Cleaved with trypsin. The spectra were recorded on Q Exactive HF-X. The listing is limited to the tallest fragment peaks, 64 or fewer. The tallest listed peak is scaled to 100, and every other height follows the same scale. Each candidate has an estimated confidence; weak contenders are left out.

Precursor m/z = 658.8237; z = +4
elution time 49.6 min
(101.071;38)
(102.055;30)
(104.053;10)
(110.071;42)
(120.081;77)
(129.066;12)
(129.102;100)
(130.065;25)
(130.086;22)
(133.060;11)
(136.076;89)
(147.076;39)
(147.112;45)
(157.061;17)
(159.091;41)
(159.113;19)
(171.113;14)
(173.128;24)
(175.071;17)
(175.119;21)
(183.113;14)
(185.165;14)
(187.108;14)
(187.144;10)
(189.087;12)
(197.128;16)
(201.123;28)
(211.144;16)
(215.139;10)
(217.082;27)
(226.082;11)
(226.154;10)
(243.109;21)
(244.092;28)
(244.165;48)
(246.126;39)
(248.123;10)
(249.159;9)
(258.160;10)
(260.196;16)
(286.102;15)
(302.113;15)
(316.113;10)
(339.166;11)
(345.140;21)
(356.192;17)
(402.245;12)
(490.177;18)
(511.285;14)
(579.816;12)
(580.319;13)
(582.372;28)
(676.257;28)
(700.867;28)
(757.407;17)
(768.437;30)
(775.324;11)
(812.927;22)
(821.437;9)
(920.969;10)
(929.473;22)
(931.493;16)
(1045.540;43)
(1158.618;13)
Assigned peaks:
ion	m/z
y1	147.112
y2	260.196
y4	582.372
y6	768.437
y7	931.493
y8	1045.540
y9	1158.618
y9++	579.816
y11++	700.867
y12++	757.407
y13++	821.437
y15++	929.473
b2	175.071
b5	490.177
b6	676.257
b7	775.324
y1-H2O	129.102
y1-NH3	130.086
y13-NH3++	812.927
y15-NH3++	920.969
b2-H2O	157.061
b3-H2O	286.102
a2	147.076
int VT-CO	173.128
int VT-H2O	183.113
int SE-CO	189.087
int VT	201.123
int SE	217.082
int NQ	243.109
int DQ	244.092
int DW	302.113
int EAD	316.113
int TDQ	345.140
int QLN	356.192
imm. Q	101.071
imm. E	102.055
imm. H	110.071
imm. Y	136.076
imm. W	159.091
y9++ isotope	580.319
ID: SSEADWVTDQLNQINYADHK[Carbamidomethyl]LK (weak, 40%); SSEADWVTDQLNQINYADH[Carbamidomethyl]KLK (very weak, 35%)
Precursor neutral mass: 2631.266 Da